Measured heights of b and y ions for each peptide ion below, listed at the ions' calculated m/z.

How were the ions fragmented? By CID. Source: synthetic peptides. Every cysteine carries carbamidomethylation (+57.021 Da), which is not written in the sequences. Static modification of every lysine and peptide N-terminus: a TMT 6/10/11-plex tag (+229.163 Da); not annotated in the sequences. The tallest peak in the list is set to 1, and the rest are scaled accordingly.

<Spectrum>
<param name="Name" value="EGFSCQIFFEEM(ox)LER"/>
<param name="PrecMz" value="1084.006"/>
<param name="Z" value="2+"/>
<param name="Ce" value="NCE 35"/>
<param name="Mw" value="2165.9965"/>
<mz>359.213 563.303 564.281 650.335 693.324 810.365 938.424 969.435 1116.503 1198.576 1345.645 1474.687 1603.730 1604.708 1808.798 1992.892</mz>
<height>0.400 0.400 0.200 0.200 0.200 0.200 0.800 0.200 0.400 1.000 0.600 0.800 0.800 0.600 0.200 0.200</height>
<ion>"b1" "b3" "y4" "b4" "y5" "b5" "b6" "y7" "y8" "b8" "b9" "b10" "b11" "y12" "y14" "b14"</ion>
</Spectrum>

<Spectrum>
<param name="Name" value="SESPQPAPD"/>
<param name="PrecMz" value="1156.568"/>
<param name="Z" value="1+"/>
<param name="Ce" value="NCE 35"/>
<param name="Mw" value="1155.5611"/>
<mz>399.187 446.245 533.277 624.299 630.330 711.331 758.388 840.373 855.441 926.478 1023.531</mz>
<height>0.080 0.260 0.430 0.090 0.030 0.050 1.000 0.020 0.040 0.670 0.130</height>
<ion>"y4" "b2" "b3" "y6" "b4" "y7" "b5" "y8" "b6" "b7" "b8"</ion>
</Spectrum>

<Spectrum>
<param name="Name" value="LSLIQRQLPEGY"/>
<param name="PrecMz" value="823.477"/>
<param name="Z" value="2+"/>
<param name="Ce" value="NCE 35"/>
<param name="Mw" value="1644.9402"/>
<mz>343.254 368.145 430.286 465.198 470.811 495.754 534.840 543.370 552.296 578.282 591.382 608.838 639.908 652.354 656.454 704.430 706.341 732.940 784.513 862.442 940.614 990.500 1068.673 1103.584 1181.757 1216.668 1303.700</mz>
<height>0.160 0.010 0.090 0.280 0.150 0.050 0.250 0.200 0.020 0.070 0.400 0.030 0.070 0.030 0.160 1.000 0.170 0.290 0.190 0.100 0.080 0.110 0.070 0.140 0.490 0.070 0.230</height>
<ion>"b1" "y3" "b2" "y4" "b6++" "y8++" "b7++" "b3" "y9++" "y5" "b8++" "y10++" "b9++" "y11++" "b4" "b10++" "y6" "b11++" "b5" "y7" "b6" "y8" "b7" "y9" "b8" "y10" "y11"</ion>
</Spectrum>

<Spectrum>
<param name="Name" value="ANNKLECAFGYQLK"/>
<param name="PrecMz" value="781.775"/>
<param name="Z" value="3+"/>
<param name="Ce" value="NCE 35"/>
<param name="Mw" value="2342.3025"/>
<mz>301.207 376.276 415.250 443.779 489.360 500.321 529.293 564.843 608.323 617.418 644.858 672.845 680.376 729.387 753.911 782.421 837.503 863.953 886.551 908.016 927.982 965.037 984.572 999.635 1022.059 1055.609 1128.678 1215.639 1288.708 1344.682 1359.745 1506.814 1563.835 1726.899 1854.957</mz>
<height>0.046 0.431 0.046 0.246 0.508 0.200 0.092 0.769 0.031 0.446 0.738 0.015 0.938 0.138 1.000 0.015 0.785 0.615 0.046 0.092 0.923 0.108 0.938 0.031 0.185 0.185 0.092 0.308 0.015 0.077 0.046 0.031 0.046 0.015 0.015</height>
<ion>"b1" "y1" "b2" "b4++" "y2" "b5++" "b3" "b6++" "y8++" "y3" "b7++" "y9++" "b8++" "y10++" "b9++" "b10++" "y5" "b11++" "b4" "y11++" "b12++" "y12++" "y6" "b5" "y13++" "y7" "b6" "y8" "b7" "y9" "b8" "b9" "b10" "b11" "b12"</ion>
</Spectrum>

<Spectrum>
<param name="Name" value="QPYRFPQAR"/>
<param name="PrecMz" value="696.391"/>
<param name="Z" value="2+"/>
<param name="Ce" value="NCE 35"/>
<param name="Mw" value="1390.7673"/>
<mz>358.229 387.722 455.282 461.261 471.267 509.787 517.780 573.817 609.335 618.345 774.446 921.514 1018.567 1034.553 1146.626 1217.663</mz>
<height>0.250 0.030 0.010 0.020 0.070 0.020 0.100 0.070 0.130 1.000 0.070 0.030 0.080 0.070 0.020 0.110</height>
<ion>"b1" "y6++" "b2" "b5++" "y4" "b6++" "y8++" "b7++" "b8++" "b3" "b4" "b5" "b6" "y8" "b7" "b8"</ion>
</Spectrum>

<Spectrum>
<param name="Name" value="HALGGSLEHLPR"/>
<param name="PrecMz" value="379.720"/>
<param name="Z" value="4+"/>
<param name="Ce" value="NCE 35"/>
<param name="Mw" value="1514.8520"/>
<mz>175.119 184.118 219.637 255.485 261.661 272.172 276.179 284.496 303.503 304.690 326.182 333.200 360.205 367.229 385.256 415.570 426.240 433.258 438.266 447.921 454.751 483.262 497.780 522.315 539.804 551.350 566.309 575.322 651.357 752.425</mz>
<height>0.066 0.044 0.121 0.011 0.659 0.264 0.176 0.011 0.022 0.044 0.033 0.055 0.253 0.561 0.176 0.044 0.088 0.055 0.494 0.033 0.264 1.000 0.253 0.143 0.286 0.033 0.066 0.044 0.044 0.022</height>
<ion>"y1" "b1++" "b2++" "y6+++" "y4++" "y2" "b3++" "y7+++" "y8+++" "b4++" "y5++" "b5++" "y10+++" "b1" "y3" "b10+++" "y7++" "b7++" "b2" "b11+++" "y8++" "y9++" "b8++" "y4" "y10++" "b3" "b9++" "y11++" "y5" "b6"</ion>
</Spectrum>

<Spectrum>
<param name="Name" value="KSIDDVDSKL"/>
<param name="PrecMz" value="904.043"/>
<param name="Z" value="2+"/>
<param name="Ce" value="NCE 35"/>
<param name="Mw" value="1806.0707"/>
<mz>489.360 509.303 558.837 576.392 587.428 616.350 674.460 691.419 787.544 790.487 838.495 905.514 1017.598 1020.541 1116.667 1133.625 1220.657 1231.693 1318.725</mz>
<height>0.050 0.030 0.060 0.960 0.270 0.060 0.120 0.070 0.130 0.580 0.260 0.020 0.600 0.080 0.080 0.060 0.240 1.000 0.020</height>
<ion>"y2" "b5++" "b6++" "y3" "b1" "b7++" "b2" "y4" "b3" "y5" "b9++" "y6" "b5" "y7" "b6" "y8" "y9" "b7" "b8"</ion>
</Spectrum>

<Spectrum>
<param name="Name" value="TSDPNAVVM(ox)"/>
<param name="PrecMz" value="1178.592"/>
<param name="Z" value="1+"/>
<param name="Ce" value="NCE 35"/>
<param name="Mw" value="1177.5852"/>
<mz>418.250 533.277 646.323 744.373 761.350 815.410 914.478 1013.547</mz>
<height>0.020 0.930 0.120 0.090 0.010 0.290 0.790 1.000</height>
<ion>"b2" "b3" "y6" "b5" "y7" "b6" "b7" "b8"</ion>
</Spectrum>